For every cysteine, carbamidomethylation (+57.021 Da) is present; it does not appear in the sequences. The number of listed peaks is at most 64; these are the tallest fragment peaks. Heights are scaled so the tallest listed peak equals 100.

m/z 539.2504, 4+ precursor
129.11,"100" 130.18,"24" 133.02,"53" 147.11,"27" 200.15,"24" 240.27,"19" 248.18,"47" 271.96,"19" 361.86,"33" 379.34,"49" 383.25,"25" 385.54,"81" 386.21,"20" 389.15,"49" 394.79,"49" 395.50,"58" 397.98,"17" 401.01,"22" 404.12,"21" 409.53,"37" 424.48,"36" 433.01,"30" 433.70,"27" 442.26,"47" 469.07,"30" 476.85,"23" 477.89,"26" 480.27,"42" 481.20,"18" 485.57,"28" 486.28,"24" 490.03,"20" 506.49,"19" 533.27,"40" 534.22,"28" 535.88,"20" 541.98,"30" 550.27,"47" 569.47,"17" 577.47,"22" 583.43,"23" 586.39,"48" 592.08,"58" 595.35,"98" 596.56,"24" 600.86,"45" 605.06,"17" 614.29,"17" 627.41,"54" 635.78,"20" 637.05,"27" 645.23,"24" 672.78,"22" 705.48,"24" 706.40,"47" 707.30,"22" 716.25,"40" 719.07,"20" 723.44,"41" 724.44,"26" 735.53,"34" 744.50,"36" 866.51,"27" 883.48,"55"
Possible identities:
#1 AKEQEKAGQETACQDTMTK (0.99)
PTMs: only the fixed ones; Precursor mass error: -0.2 ppm; Matched intensity: 30%; Bonds covered: 11 of 18; Observed mass: 2152.972 Da
Interpreted peaks: 147.11 = y1 | 200.15 = b2 | 248.18 = y2 | 379.34 = y3 | 442.26 = y7²⁺ | 476.85 = b9-H2O²⁺ | 480.27 = y4 | 481.20 = y4 13C | 550.27 = b10²⁺ | 586.39 = b5 | 595.35 = y5 | 600.86 = b11²⁺ | 716.25 = b13²⁺ | 723.44 = y6 | 883.48 = y7

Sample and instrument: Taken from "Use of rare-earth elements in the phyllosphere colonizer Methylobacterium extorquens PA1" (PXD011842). Source species: Methylorubrum extorquens PA1. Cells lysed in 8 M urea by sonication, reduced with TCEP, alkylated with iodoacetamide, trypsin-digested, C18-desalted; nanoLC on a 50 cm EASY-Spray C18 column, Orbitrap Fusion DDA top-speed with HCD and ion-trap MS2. Cleavage enzyme: trypsin. Precursors were fragmented using HCD; instrument: Orbitrap Fusion. MS2 resolution: low (0.5 m/z tolerance).